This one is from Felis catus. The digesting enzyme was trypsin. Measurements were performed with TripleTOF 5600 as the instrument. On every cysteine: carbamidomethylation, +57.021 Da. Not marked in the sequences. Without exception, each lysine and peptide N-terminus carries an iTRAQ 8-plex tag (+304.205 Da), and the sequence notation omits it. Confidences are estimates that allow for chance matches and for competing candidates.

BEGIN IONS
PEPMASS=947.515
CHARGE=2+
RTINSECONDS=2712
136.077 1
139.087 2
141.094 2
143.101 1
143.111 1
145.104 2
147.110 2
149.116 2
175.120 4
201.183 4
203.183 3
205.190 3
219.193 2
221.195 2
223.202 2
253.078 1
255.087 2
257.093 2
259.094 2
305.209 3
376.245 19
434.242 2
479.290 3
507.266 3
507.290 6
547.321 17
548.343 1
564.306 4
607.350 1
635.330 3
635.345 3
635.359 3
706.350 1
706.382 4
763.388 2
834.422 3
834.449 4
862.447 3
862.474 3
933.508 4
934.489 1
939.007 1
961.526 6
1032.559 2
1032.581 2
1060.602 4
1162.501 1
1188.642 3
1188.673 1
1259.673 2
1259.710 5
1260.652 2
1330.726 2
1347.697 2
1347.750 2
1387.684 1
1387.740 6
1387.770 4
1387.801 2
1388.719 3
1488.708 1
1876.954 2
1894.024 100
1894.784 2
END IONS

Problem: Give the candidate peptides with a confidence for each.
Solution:
* AMGAAQVVVTDLSATR (0.99)

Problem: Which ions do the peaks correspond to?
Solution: 175.120: y1; 376.245: b1; 434.242: y4; 479.290: a2; 507.290: b2; 547.321: y5; 564.306: b3; 607.350: a4; 635.345: b4; 706.382: b5; 763.388: y7; 834.449: b6; 862.474: y8; 933.508: b7; 939.007: prec-NH3 2+; 961.526: y9; 1032.581: b8; 1060.602: y10; 1188.673: y11; 1259.710: y12; 1330.726: y13; 1347.750: b11; 1387.740: y14

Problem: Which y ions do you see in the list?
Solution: y1, y4, y5, y7, y8, y9, y10, y11, y12, y13 and y14.

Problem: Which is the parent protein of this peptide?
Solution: Sorbitol dehydrogenase (SORD, A0ABI8A7R5), residues 193 to 208.

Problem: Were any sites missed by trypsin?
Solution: Zero.